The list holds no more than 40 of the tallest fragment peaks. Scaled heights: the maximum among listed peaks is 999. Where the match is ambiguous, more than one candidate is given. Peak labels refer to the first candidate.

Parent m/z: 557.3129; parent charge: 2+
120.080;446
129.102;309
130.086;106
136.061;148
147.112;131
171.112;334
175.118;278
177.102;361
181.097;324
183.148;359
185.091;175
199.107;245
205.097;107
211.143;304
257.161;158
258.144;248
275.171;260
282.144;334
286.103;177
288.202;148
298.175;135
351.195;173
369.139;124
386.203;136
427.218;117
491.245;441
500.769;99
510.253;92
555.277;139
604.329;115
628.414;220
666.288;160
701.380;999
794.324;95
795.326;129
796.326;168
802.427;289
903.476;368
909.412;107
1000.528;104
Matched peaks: 147.112 (y1) | 275.171 (y2) | 491.245 (y4) | 604.329 (y5) | 701.380 (y6) | 351.195 (y6++) | 802.427 (y7) | 903.476 (y8) | 1000.528 (y9) | 500.769 (y9++) | 211.143 (b2) | 129.102 (y1-H2O) | 130.086 (y1-NH3) | 257.161 (y2-H2O) | 258.144 (y2-NH3) | 386.203 (y3-H2O) | 183.148 (a2) | 171.112 (internal PT-CO) | 181.097 (internal PT-H2O) | 199.107 (internal PT) | 298.175 (internal PIS) | 427.218 (internal PISE) | 555.277 (internal PISEQ)
Sequence: LPTTPISEQK (very high)
PTMs: none | Share of listed intensity explained: 64% | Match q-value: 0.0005 | Organism: Homo sapiens | Cleavage: one end was not made by the enzyme | Residues the ladder does not order: S7-E8

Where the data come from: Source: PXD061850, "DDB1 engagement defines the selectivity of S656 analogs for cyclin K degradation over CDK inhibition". Sample organism: Homo sapiens. The study characterises S656, a molecular glue degrader that drives CRL4-dependent degradation of cyclin K, found in a phenotypic screen of primary acute myeloid leukemia specimens. Whole-proteome mass spectrometry compared OCI-AML5 cells treated for 5 hours with 8 µM S656 or DMSO vehicle in biological triplicate. Sample details: strain: OCI-AML5; material: cells. Cleavage enzyme: trypsin. Measured on Q Exactive HF (HCD).